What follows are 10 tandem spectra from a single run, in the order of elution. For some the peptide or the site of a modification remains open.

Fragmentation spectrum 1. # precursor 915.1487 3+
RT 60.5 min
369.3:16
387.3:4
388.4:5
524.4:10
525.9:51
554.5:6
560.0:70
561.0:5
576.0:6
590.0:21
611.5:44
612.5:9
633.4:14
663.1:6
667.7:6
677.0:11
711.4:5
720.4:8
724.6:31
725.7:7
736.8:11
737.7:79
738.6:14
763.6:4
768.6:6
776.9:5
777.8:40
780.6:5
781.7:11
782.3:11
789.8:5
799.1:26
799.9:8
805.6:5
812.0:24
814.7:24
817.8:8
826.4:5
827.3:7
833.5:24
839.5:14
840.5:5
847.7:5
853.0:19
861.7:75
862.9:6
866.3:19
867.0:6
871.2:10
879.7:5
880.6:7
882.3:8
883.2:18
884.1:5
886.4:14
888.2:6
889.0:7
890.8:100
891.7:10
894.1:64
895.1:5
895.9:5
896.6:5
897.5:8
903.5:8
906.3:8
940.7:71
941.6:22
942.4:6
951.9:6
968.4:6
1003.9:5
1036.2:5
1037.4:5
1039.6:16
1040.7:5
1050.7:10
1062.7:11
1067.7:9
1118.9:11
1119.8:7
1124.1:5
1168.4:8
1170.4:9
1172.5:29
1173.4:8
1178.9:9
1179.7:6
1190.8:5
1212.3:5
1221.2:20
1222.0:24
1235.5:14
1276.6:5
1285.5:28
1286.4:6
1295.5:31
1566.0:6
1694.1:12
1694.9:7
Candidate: [TMTpro]-K[TMTpro]PTDGASSSNC[Trioxidation]VTDISHLVR - 0.90
Chemical formula: C101[13C]14H193N29[15N]4O41S
Intensity explained: 41%
Cleavages seen: 17 of 19
Protein's organism: Homo sapiens
Annotation: 369.3 (y3-H2O or b1^2), 387.3 (y3), 524.4 (y4), 525.9 (b4^2), 554.5 (b5^2), 590.0 (b6^2), 611.5 (y5), 612.5 (y5 M+1), 633.4 (b7^2), 677.0 (b8^2), 720.4 (b9^2), 724.6 (y6), 725.7 (y6 M+1), 737.7 (b1), 738.6 (b1 M+1), 777.8 (b10^2), 839.5 (y7), 840.5 (y7 M+1), 847.7 (y16^2), 853.0 (b11^2), 940.7 (y8), 941.6 (y8 M+1), 1039.6 (y9), 1040.7 (y9 M+1), 1050.7 (b4), 1170.4 (b17-H2O^2), 1178.9 (b6), 1179.7 (b6 M+1), 1190.8 (y10), 1235.5 (b18^2), 1285.5 (b19^2), 1694.1 (y16), 1694.9 (y16 M+1)

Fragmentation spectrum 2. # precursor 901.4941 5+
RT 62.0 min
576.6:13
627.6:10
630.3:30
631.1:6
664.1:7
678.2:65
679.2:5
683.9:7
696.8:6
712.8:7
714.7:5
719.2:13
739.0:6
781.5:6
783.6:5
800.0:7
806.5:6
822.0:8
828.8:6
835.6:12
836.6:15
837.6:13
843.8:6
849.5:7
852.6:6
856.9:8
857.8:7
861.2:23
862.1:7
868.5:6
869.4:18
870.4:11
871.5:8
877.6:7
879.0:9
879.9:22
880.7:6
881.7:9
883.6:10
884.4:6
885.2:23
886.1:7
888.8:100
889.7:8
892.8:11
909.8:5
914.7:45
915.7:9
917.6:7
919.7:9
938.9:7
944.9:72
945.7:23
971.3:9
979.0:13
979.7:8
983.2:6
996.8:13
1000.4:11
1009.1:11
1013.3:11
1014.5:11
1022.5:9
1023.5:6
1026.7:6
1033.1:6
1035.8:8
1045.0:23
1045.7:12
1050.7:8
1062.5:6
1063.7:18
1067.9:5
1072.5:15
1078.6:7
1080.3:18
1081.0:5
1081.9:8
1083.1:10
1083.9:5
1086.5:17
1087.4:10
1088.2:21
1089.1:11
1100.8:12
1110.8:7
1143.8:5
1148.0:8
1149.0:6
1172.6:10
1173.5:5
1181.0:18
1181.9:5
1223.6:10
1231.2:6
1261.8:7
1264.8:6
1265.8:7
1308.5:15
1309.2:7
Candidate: [TMTpro]-TDTNVSK[TMTpro]PSFAAESVGQSAEPPK[TMTpro]PSVEPALQQHR selected as M+1 - 0.75; or none of these - 0.25
Annotation: 678.2 (b7^2), 835.6 (b5), 879.0 (b11^2), 914.7 (b12^2), 944.9 (y14^2), 979.0 (b13^2), 1022.5 (b14^2), 1088.2 (y17^2), 1100.8 (b16^2), 1181.0 (y19^2), 1223.6 (y29^3), 1308.5 (b20^2)

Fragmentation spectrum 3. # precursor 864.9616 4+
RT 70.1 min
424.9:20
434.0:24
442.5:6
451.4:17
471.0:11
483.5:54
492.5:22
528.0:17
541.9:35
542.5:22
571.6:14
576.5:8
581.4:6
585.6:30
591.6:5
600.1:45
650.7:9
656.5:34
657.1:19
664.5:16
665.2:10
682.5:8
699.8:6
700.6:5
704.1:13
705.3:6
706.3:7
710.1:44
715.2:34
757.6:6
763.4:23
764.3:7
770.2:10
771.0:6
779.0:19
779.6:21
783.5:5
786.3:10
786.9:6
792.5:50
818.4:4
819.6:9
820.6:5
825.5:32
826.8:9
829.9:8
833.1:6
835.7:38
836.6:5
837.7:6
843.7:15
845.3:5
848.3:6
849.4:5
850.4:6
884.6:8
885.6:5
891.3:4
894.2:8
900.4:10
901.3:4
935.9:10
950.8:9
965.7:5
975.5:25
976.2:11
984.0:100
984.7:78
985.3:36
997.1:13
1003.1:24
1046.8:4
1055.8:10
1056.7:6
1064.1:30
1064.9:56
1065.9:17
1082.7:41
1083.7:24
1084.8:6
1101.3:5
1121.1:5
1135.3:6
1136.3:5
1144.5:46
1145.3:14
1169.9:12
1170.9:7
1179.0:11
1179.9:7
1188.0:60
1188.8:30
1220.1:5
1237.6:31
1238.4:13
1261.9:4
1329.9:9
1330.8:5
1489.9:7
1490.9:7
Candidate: [TMTpro]-EFTTTVVSC[Carbamidomethyl]C[Carbamidomethyl]PAELQTEGSNGK[TMTpro]K[TMTpro] selected as M+1 - 0.80; or [TMTpro]-EFTTTVVSC[Carbamidomethyl]C[Carbamidomethyl]PAELQTEGSN[Deamidated]GK[TMTpro]K[TMTpro] - 0.15
Either deamidation, or the instrument picked a heavier isotope.
Protein's organism: Homo sapiens
Annotation, taking the likeliest candidate: 442.5 (y2^2), 451.4 (y1), 471.0 (y3^2), 528.0 (y4^2), 571.6 (y5^2), 581.4 (b2), 585.6 (b8^2), 600.1 (y6^2), 664.5 (b3-H2O or y7^2), 682.5 (b3), 710.1 (y14^3), 715.2 (y8^2), 763.4 (y15^3), 779.0 (y9^2), 783.5 (b4), 792.5 (y16^3), 825.5 (y17^3), 835.7 (y10^2), 884.6 (b5), 885.6 (b5 M+1), 894.2 (b13^2), 900.4 (y11^2), 935.9 (y12^2), 950.8 (b14^2), 965.7 (b6-H2O), 984.0 (y13^2), 1064.1 (y14^2), 1082.7 (b7), 1083.7 (b7 M+1), 1144.5 (y15^2), 1169.9 (b8), 1170.9 (b8 M+1), 1188.0 (y16^2), 1237.6 (y17^2), 1329.9 (b9), 1330.8 (b9 M+1), 1489.9 (b10), 1490.9 (b10 M+1)

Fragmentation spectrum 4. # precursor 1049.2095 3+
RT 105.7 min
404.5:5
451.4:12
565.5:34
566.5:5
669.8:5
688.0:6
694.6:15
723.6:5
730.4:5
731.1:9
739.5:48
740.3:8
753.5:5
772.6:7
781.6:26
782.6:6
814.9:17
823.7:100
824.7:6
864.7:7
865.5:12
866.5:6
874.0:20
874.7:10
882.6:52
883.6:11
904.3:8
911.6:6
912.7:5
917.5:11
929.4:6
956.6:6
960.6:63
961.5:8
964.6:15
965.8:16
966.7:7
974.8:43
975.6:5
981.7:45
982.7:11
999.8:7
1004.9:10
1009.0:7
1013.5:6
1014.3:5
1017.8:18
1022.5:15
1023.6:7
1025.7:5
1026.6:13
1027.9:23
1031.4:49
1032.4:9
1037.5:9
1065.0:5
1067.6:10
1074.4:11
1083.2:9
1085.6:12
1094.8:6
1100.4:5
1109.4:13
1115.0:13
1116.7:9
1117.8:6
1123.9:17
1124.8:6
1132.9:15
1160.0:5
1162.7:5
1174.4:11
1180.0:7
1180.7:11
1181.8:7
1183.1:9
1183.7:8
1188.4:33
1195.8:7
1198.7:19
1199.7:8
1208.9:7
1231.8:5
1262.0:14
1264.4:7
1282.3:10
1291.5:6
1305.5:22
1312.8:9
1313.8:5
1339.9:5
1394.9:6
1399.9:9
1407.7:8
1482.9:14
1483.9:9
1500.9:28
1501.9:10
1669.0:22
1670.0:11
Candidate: SSSAGFSFGTGVINSTPAPANTIVTSENK[TMTpro] - 0.99
Chemical formula: C130[13C]7H218N34[15N]2O48
Intensity explained: 64%
Cleavages seen: 20 of 28
Protein's organism: Homo sapiens
Annotation: 451.4 (y1), 565.5 (y2), 566.5 (y2 M+1), 694.6 (y3), 739.5 (y11^2), 753.5 (b8-H2O), 781.6 (y4), 782.6 (y4 M+1), 823.7 (y13^2), 874.0 (y14^2), 882.6 (y5), 911.6 (b10-H2O), 929.4 (b10), 965.8 (y16-H2O^2), 974.8 (y16^2), 981.7 (y6), 982.7 (y6 M+1), 1017.8 (b22-H2O^2), 1026.6 (b22^2), 1031.4 (y17^2), 1067.6 (b12-H2O), 1074.4 (b23-H2O^2), 1083.2 (b23^2), 1085.6 (b12), 1094.8 (y7), 1109.4 (y19^2), 1123.9 (b24-H2O^2), 1132.9 (b24^2), 1160.0 (y20^2), 1174.4 (b25-H2O^2), 1180.7 (b13-H2O), 1181.8 (b13-H2O M+1), 1188.4 (y21^2), 1195.8 (y8), 1198.7 (b13), 1199.7 (b13 M+1), 1262.0 (y22^2), 1282.3 (b27-H2O^2), 1305.5 (y23^2), 1312.8 (b14), 1313.8 (b14 M+1), 1399.9 (b15), 1407.7 (y25^2), 1500.9 (b16), 1501.9 (b16 M+1), 1669.0 (b18), 1670.0 (b18 M+1)

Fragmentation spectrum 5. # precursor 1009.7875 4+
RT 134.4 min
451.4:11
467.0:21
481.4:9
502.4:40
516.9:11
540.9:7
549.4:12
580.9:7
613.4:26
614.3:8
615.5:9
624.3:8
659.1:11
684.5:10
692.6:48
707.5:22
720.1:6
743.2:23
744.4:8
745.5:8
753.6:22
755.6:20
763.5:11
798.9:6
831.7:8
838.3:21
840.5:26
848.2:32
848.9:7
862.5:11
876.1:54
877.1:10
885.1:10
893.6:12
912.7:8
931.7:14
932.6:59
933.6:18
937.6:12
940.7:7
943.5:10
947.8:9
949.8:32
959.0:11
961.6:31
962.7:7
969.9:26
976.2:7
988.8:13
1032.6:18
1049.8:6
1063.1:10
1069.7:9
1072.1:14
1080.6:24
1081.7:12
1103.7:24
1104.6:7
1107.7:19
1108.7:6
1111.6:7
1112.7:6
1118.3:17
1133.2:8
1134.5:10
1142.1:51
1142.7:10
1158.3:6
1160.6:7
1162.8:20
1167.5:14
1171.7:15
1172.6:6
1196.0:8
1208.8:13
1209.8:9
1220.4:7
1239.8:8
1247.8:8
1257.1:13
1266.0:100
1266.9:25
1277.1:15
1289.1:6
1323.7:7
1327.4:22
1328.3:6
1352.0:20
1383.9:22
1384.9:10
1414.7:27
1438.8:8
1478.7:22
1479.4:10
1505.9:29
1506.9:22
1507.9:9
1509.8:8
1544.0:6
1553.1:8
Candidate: [TMTpro]-ITVFDENADEASTAELSK[TMTpro]PTVQPWIAPPM[Oxidation]PR selected as M+1 - 0.80; or none of these - 0.20
Annotation: 540.9 (y9^2), 613.4 (y5), 614.3 (y5 M+1), 684.5 (y6), 753.6 (y13^2), 862.5 (b5-H2O), 940.7 (b15-H2O^2), 949.8 (b15^2), 1049.8 (b17^2), 1069.7 (y16^2), 1080.6 (y9), 1081.7 (y9 M+1), 1208.8 (y10), 1209.8 (y10 M+1), 1220.4 (y19^2), 1266.0 (b18^2), 1414.7 (b21^2), 1438.8 (b10), 1478.7 (b22^2), 1505.9 (y13), 1506.9 (y13 M+1), 1509.8 (b11)

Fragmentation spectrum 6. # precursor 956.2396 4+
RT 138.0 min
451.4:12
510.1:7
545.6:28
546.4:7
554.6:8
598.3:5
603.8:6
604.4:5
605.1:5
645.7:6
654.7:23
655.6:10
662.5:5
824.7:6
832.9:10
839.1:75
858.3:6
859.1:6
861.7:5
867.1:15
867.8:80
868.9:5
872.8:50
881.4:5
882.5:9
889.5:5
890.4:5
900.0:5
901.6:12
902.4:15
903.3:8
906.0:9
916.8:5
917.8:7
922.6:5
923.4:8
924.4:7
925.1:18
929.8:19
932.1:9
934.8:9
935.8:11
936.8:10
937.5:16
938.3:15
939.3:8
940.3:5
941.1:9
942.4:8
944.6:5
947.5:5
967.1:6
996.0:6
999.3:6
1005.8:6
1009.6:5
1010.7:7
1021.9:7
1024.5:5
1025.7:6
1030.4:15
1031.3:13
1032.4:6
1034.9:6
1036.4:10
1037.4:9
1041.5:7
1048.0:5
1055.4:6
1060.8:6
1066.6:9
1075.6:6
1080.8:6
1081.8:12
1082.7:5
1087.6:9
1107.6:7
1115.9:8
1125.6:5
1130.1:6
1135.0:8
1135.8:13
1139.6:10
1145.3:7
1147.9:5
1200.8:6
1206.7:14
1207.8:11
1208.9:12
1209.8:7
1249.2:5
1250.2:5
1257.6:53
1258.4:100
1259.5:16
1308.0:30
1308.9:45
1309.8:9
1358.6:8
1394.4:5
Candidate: [TMTpro]-QTQSWTAVTPQQTWASPAEVVDLTLDEDSRR selected as M+2 - 0.98
Chemical formula: C159[13C]7H260N44[15N]2O57
Intensity explained: 15%
Cleavages seen: 9 of 30
Protein's organism: Homo sapiens
Annotation: 858.3 (y15^2), 901.6 (y16^2), 935.8 (b5), 937.5 (y17^2), 1030.4 (y18^2), 1080.8 (y19^2), 1206.7 (b8), 1207.8 (b8 M+1), 1208.9 (y21^2), 1257.6 (y22^2), 1308.0 (y23^2 or b9)

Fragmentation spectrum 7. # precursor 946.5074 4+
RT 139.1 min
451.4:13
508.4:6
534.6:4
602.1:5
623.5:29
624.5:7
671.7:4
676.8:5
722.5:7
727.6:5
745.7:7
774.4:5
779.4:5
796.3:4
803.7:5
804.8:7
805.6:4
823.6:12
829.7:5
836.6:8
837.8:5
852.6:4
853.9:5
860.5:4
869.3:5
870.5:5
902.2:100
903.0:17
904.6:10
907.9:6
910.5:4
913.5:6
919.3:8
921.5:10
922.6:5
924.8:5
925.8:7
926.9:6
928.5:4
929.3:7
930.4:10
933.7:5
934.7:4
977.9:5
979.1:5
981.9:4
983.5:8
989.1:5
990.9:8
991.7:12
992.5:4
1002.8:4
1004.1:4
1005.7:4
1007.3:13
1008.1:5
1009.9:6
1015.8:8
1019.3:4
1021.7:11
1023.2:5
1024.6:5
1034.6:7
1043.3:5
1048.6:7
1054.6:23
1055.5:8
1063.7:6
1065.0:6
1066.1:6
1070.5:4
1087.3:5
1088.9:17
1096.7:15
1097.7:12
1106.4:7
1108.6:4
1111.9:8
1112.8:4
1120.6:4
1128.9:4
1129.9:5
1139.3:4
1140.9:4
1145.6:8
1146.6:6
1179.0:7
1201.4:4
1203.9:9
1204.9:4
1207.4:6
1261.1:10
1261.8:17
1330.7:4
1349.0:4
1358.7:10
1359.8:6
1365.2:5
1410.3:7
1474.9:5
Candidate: [TMTpro]-NIELFFSGSAK[TMTpro]PIYDDDPSLEGGVN[Deamidated]GK[TMTpro] - 0.98
Chemical formula: C152[13C]21H267N33[15N]6O54
Intensity explained: 34%
Cleavages seen: 13 of 26
Protein's organism: Homo sapiens
Annotation: 451.4 (y1), 508.4 (y2), 623.5 (y3), 624.5 (y3 M+1), 722.5 (y4), 774.4 (b4), 836.6 (y6), 837.8 (y6 M+1), 902.2 (b11^2), 904.6 (b5-NH3), 921.5 (b5), 922.6 (b5 M+1), 990.9 (y16^2), 1007.3 (b13^2), 1088.9 (b14^2), 1203.9 (b16^2), 1261.1 (b17^2), 1358.7 (y21^2)

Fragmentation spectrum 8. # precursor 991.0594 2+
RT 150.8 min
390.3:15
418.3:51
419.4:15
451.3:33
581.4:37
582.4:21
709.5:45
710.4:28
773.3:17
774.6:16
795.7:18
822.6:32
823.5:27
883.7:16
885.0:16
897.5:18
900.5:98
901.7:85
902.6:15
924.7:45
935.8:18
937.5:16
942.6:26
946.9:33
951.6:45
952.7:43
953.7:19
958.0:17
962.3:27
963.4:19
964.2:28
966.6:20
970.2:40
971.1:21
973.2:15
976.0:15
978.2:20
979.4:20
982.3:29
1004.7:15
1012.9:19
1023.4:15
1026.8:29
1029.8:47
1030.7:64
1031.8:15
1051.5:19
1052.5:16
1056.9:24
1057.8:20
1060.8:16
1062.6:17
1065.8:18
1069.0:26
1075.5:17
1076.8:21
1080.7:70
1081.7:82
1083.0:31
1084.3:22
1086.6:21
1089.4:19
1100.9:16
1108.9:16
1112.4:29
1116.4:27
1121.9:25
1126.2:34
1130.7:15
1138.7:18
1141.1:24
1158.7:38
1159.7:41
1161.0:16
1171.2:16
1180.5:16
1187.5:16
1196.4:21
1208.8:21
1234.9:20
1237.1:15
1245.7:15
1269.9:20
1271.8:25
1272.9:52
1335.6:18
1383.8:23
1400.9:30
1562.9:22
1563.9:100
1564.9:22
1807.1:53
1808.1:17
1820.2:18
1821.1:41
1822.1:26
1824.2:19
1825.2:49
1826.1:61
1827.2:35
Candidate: [TMTpro]-LYQLEEPLSSILDR selected as M+1 - 0.75; or none of these - 0.25
Annotation: 390.3 (a1), 418.3 (b1), 419.4 (b1 M+1), 581.4 (b2), 709.5 (b3), 822.6 (b4), 900.5 (y8), 951.6 (b5), 1029.8 (y9), 1062.6 (b6-H2O), 1080.7 (b6), 1158.7 (y10), 1159.7 (b7-H2O), 1271.8 (y11), 1562.9 (y13)

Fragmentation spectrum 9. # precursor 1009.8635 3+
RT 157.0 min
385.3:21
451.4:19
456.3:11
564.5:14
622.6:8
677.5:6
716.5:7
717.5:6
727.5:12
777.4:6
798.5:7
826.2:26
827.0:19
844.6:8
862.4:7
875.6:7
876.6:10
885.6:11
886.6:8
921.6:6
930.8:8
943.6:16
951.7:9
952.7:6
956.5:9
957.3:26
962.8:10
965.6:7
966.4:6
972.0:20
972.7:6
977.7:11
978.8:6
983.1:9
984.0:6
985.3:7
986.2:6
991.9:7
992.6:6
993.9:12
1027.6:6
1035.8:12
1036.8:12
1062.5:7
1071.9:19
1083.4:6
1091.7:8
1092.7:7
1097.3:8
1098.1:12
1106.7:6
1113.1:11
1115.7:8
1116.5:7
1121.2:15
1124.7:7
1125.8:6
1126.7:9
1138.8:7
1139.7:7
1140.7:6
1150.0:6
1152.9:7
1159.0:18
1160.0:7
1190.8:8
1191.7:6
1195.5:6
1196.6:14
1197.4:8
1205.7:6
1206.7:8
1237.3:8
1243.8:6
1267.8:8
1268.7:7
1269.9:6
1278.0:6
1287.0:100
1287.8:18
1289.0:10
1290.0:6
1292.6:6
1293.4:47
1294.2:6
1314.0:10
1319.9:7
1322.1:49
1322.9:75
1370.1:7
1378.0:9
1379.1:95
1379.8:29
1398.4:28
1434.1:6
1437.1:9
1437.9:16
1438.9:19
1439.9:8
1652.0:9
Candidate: [TMTpro]-QALVQYMEGLNVADYAASDQVALPR selected as M+1 - 0.55; or [TMTpro]-QALVQYMEGLN[Deamidated]VADYAASDQVALPR - 0.15; or [TMTpro]-Q[Deamidated]ALVQYMEGLNVADYAASDQVALPR - 0.15
Either deamidation, or the instrument picked a heavier isotope.
Protein's organism: Homo sapiens
Annotation, taking the likeliest candidate: 385.3 (y3), 456.3 (y4), 716.5 (b4), 798.5 (y7), 826.2 (b12^2), 844.6 (b5), 885.6 (y8), 886.6 (y8 M+1), 956.5 (y9), 1027.6 (y10), 1071.9 (b17^2), 1138.8 (b7), 1190.8 (y11), 1191.7 (y11 M+1), 1196.6 (y22-H2O^2), 1205.7 (y22^2), 1267.8 (b8), 1268.7 (b8 M+1), 1322.1 (b22^2), 1378.0 (b23^2), 1437.9 (b10)

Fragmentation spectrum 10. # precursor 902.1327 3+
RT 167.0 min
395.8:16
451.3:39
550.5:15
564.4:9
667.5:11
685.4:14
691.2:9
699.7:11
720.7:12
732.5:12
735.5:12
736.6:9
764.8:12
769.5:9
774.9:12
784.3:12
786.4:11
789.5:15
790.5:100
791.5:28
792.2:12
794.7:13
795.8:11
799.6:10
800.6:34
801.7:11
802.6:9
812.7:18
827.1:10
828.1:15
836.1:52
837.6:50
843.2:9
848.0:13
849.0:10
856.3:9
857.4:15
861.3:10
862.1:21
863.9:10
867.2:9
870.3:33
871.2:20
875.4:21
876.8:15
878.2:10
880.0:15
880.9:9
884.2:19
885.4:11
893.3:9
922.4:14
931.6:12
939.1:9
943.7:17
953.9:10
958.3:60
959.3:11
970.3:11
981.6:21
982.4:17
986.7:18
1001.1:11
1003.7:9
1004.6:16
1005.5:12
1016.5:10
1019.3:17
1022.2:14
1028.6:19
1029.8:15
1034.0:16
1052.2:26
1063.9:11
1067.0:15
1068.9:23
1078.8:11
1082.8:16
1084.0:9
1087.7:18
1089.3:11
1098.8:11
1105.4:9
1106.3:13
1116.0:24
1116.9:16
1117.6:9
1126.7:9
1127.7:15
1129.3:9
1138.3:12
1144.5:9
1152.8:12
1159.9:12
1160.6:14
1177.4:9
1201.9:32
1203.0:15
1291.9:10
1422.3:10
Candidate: TAAASAVLDPEEEWEAMLPELK[TMTpro] - 0.85; or none of these - 0.15
Chemical formula: C114[13C]7H191N25[15N]2O40S
Intensity explained: 22%
Cleavages seen: 5 of 21
Protein's organism: Homo sapiens
Annotation: 451.3 (y1), 564.4 (y2), 685.4 (b8), 790.5 (y4), 791.5 (y4 M+1), 800.6 (b15^2 or b9), 836.1 (b16^2), 958.3 (b18^2), 1127.7 (b21^2)

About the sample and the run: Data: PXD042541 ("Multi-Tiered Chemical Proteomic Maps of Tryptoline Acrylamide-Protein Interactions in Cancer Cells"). The sample was obtained from Homo sapiens. Sample details: strain: Ramos; material: cells. enzyme=trypsin. Fragmentation used: CID. Fragment tolerance: 0.5 m/z.